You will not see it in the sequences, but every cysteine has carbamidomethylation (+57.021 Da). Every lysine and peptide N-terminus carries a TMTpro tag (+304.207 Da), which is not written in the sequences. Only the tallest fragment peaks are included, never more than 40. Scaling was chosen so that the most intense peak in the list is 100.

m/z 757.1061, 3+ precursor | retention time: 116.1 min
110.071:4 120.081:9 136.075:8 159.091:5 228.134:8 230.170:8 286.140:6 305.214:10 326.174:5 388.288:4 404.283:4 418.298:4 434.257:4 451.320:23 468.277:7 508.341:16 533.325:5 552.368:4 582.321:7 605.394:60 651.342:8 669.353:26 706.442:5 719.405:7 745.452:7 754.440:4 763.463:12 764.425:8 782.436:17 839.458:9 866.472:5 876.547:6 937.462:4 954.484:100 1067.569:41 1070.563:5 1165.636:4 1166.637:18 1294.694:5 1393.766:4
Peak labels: y1 at 451.320, y2 at 508.341, y3 at 605.394, y4 at 706.442, y5 at 763.463, y6 at 876.547, b1 at 468.277, b2 at 582.321, b3 at 669.353, b4 at 782.436, b5 at 839.458, b6 at 954.484, b7 at 1067.569, b8 at 1166.637, b9 at 1294.694, b10 at 1393.766, y5-H2O at 745.452, b3-H2O at 651.342, b4-H2O at 764.425, b6-NH3 at 937.462, a4 at 754.440, int(VQ) at 228.134, int(LGD) at 286.140, imm(Y) at 136.075, whole tag at 305.214
Putative IDs:
1. YNSLGDLVQVLGTPGK (confidence 0.99)
Mods: only the fixed ones | Mass error: -0.4 ppm | Explained intensity: 84% | Source protein: NHL repeat-containing protein 3 (Nhlrc3, Q8CCH2) | Position in protein: 138-153 | Neutral mass: 2268.296 Da

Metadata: This one is from Mus musculus. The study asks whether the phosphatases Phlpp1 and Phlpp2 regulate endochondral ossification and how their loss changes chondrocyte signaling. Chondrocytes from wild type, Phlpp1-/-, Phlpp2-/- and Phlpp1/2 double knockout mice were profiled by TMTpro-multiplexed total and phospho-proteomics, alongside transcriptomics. The sample: material: chondrocytes; extract: total protein (unenriched); fraction: 07. Protease used: trypsin. Instrument used: Orbitrap Fusion Lumos.